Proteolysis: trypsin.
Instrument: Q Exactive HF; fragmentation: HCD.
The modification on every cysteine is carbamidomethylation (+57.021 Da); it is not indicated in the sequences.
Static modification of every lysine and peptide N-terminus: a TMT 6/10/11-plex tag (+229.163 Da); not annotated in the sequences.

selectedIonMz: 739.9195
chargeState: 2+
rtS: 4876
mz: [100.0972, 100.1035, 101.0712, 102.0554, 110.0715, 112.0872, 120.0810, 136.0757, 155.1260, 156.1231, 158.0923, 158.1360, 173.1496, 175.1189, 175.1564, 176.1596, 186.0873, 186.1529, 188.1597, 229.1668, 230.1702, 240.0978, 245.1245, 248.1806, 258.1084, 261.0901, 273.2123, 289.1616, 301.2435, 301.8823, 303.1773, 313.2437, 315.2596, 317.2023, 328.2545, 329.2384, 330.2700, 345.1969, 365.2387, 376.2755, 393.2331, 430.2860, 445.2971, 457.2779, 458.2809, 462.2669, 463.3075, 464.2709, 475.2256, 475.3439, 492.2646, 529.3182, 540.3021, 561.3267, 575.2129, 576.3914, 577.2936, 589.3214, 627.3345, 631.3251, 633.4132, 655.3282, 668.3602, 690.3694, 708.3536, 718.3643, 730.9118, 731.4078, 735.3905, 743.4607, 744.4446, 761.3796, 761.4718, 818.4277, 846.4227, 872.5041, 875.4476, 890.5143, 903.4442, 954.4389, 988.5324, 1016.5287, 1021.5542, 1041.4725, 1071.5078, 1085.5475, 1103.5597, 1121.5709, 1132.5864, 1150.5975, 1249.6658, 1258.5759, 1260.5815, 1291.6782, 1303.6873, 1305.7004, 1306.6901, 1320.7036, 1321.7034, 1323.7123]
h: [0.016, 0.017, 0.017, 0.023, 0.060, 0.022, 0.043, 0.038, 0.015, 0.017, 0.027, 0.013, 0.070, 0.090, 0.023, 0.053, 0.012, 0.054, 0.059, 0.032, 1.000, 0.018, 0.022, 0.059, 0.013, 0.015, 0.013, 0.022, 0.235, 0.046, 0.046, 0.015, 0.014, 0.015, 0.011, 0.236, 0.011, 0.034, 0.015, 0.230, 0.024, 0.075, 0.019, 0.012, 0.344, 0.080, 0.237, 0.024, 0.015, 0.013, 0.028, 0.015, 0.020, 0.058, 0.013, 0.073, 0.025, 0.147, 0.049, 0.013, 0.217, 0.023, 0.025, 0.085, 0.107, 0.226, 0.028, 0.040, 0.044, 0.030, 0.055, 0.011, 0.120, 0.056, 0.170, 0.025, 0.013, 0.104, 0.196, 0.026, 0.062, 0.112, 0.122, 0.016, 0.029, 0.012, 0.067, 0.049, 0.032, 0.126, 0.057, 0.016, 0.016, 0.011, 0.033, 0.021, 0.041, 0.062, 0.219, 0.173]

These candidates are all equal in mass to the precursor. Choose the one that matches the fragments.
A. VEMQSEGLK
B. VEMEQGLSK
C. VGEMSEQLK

B

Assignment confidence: near certain, 99%
Peaks accounted for: imm Q at 101.0712, imm E at 102.0554, int. QG-CO at 158.0923, int. QG at 186.0873, intact tag at 230.1702, int. EQ-H2O at 240.0978, int. EQ at 258.1084, int. EM at 261.0901, a1+ at 301.2435, b1+ at 329.2384, y1+ at 376.2755, a2+ at 430.2860, y2-H2O+ at 445.2971, b2+ at 458.2809, y2+ at 463.3075, a3+ at 561.3267, y3+ at 576.3914, b3+ at 589.3214, y4+ at 633.4132, a4+ at 690.3694, b4+ at 718.3643, parent-H2O++ at 730.9118, parent-NH3++ at 731.4078, y5-H2O+ at 743.4607, y5-NH3+ at 744.4446, y5+ at 761.4718, a5+ at 818.4277, b5+ at 846.4227, y6-H2O+ at 872.5041, a6+ at 875.4476, y6+ at 890.5143, b6+ at 903.4442, a7+ at 988.5324, b7+ at 1016.5287, y7+ at 1021.5542, b8-H2O+ at 1085.5475, b8+ at 1103.5597, y8-H2O+ at 1132.5864, y8+ at 1150.5975